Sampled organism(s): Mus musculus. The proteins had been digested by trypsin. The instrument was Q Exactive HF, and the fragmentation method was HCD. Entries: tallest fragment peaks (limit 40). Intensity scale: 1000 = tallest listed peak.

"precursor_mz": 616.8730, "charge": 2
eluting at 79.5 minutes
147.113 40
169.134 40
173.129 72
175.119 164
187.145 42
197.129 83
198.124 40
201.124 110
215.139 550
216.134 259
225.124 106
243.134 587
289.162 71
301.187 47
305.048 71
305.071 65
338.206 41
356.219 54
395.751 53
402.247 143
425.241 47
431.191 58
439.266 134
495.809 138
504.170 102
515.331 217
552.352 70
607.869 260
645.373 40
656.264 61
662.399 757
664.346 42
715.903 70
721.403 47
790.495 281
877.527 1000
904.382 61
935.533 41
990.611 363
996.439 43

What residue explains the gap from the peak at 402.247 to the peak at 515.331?
The gap comes to 113.084. The residue that fits is leucine or isoleucine (L/I), residue mass 113.084.

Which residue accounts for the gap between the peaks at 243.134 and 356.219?
Subtraction gives 113.085, which matches the residue mass of leucine or isoleucine (L/I) (113.084).

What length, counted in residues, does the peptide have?
It contains 10 residues.

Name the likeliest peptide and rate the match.
ELISKFLLNR [0.99]

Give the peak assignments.
  175.119 y1
  289.162 y2
  402.247 y3
  515.331 y4
  662.399 y5
  790.495 y6
  395.751 y6 2+
  877.527 y7
  439.266 y7 2+
  990.611 y8
  495.809 y8 2+
  552.352 y9 2+
  243.134 b2
  356.219 b3
  645.373 y5-NH3
  225.124 b2-H2O
  338.206 b3-H2O
  425.241 b4-H2O
  215.139 a2
  607.869 precursor-H2O 2+
  173.129 int IS-CO
  198.124 int SK-H2O
  201.124 int IS
  216.134 int SK

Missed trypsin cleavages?
1 (after K5).

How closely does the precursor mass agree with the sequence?
Computed m/z 616.8717, giving +2.1 ppm error.

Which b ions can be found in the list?
b2 and b3.

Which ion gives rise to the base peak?
The peak at m/z 877.527 is y7: the last 7 residues (SKFLLNR), charge 1+.